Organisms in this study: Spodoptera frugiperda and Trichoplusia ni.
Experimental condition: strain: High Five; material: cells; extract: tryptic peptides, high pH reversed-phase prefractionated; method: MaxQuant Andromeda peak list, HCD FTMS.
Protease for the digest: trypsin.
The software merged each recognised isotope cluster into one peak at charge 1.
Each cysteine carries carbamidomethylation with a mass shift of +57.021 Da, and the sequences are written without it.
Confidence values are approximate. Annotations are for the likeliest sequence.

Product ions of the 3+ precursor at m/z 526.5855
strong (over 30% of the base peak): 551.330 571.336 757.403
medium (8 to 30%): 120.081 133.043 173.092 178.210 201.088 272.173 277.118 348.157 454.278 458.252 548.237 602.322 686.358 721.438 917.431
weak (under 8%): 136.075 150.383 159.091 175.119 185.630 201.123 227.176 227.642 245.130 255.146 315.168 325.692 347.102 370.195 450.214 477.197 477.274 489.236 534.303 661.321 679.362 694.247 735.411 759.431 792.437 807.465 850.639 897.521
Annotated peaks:
120.081  F immonium
133.043  C(cam) immonium
159.091  W immonium
173.092  a2
175.119  y1
201.088  b2
255.146  y2-NH3
272.173  y2
277.118  internal-EF
347.102  internal-CAD
348.157  b3
370.195  y6-H2O²⁺
450.214  y7-H2O²⁺
458.252  y3
477.197  b4
548.237  b5
571.336  y4
661.321  b6
686.358  y5
757.403  y6
917.431  y7
Sequence: AEFEALCADLWPR (confident, 99%)
Modifications: only the fixed ones; Mass error: +0.2 ppm; Share of listed intensity explained: 55%; Protein's organism: Trichoplusia ni; Neutral mass: 1576.735 Da; Order not shown by the fragments: A1-E2